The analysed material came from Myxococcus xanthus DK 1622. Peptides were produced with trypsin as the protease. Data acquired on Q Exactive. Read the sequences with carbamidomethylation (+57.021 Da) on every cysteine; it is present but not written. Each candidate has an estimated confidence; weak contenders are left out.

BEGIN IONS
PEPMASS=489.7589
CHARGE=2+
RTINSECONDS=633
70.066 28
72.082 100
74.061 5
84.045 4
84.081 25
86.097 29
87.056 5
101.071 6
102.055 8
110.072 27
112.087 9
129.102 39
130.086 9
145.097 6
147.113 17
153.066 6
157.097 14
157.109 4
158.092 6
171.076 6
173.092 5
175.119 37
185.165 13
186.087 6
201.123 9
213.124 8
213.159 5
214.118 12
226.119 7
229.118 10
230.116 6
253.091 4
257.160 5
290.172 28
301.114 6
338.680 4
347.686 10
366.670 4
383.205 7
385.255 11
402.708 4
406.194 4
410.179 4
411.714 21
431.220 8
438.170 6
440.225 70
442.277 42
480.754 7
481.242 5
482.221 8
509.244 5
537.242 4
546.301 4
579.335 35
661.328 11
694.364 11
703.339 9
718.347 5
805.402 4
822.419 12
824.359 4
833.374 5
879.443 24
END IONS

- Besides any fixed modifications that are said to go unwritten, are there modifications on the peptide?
  Negative.

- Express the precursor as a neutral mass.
  Taking the proton mass 1.00728 off the m/z and then multiplying by 2 gives 977.503 Da.

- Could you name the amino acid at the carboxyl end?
  R, arginine.

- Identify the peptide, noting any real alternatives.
  VGGADHGPLR, probability 0.99

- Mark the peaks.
  imm(P) 70.066, imm(V) 72.082, imm(L/I) 86.097, imm(H) 110.072, imm(R-NH3) 112.087, a2 129.102, b2 157.097, y1-H2O 157.109, y1-NH3 158.092, y1 175.119, internal GGA 186.087, b3 214.118, internal DH 253.091, y5²⁺ 290.172, internal GGAD 301.114, y6-H2O²⁺ 338.680, y6²⁺ 347.686, y7²⁺ 383.205, y3 385.255, b9²⁺ 402.708, y8²⁺ 411.714, y9-H2O²⁺ 431.220, y9²⁺ 440.225, y4 442.277, parent-H2O²⁺ 480.754, parent-NH3²⁺ 481.242, a6 509.244, b6 537.242, y5 579.335, y6 694.364, y8-NH3 805.402, y8 822.419, y9 879.443

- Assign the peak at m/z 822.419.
  You are looking at y8 at m/z 822.419, which corresponds to the last 8 residues (GADHGPLR), charge 1+.

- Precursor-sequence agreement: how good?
  The expected m/z is 489.7594, making the error -1.1 ppm.

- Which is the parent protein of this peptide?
  Response regulator/chemotaxis protein CheW (MXAN_6032, Q1CZK6), residues 235 to 244.

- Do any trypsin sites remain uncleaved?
  Missed sites: 0.